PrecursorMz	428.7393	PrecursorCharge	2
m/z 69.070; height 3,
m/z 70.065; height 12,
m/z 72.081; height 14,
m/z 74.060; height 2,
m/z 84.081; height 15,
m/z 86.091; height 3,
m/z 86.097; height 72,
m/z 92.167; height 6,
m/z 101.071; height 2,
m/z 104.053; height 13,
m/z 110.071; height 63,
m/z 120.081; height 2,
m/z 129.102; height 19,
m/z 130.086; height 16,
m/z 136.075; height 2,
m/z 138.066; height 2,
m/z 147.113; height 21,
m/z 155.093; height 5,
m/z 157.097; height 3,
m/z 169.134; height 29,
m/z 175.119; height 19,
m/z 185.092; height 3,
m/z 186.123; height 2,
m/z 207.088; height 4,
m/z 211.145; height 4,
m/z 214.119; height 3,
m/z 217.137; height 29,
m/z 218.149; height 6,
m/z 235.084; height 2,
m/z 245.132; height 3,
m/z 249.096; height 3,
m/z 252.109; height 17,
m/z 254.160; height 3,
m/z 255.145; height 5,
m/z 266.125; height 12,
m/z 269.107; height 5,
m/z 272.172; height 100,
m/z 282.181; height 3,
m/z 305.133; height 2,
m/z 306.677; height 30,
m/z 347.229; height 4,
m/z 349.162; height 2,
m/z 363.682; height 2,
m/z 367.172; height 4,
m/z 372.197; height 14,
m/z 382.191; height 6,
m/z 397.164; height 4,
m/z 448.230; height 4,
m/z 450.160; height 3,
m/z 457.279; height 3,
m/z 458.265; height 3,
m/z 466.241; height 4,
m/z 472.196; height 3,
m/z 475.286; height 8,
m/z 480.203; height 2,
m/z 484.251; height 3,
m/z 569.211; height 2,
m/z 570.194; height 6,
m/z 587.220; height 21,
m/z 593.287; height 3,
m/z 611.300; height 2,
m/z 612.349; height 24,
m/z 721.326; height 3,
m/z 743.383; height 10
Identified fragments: 72.081 (V immonium), 74.060 (T immonium), 84.081 (K-17 immonium), 86.097 (L/I immonium), 101.071 (Q immonium), 104.053 (M immonium), 110.071 (H immonium), 129.102 (y_1-18), 130.086 (y_1-17), 147.113 (y_1), 217.137 (a_2), 245.132 (b_2), 266.125 (internal HQ), 269.107 (internal MH), 306.677 (y_5^2+), 347.229 (y_3), 349.162 (internal HQT-18), 363.682 (y_6-17^2+), 367.172 (internal HQT), 372.197 (y_6^2+), 382.191 (b_3), 397.164 (internal MHQ), 457.279 (y_4-18), 458.265 (y_4-17), 466.241 (internal HQTV), 475.286 (y_4), 593.287 (b_5-18), 611.300 (b_5), 612.349 (y_5), 743.383 (y_6)
Candidate: IMHQTVK (confidence 0.99)
Modifications: none
Elemental formula: C37H65N11O10S
Calculated mass: 855.4637 Da
Explained intensity: 59%
Protein: Hexokinase-1 (Hk1, P17710)
Location: 930-936
Organism: Mus musculus
Observed mass: 855.464 Da
Order not shown by the fragments: none

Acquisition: The material is from Mus musculus. Recorded for this sample: material: brain tryptic digest; dose: 500 ng peptide injected. Proteolysis was carried out with trypsin. Spectra from Q Exactive, fragmentation method HCD.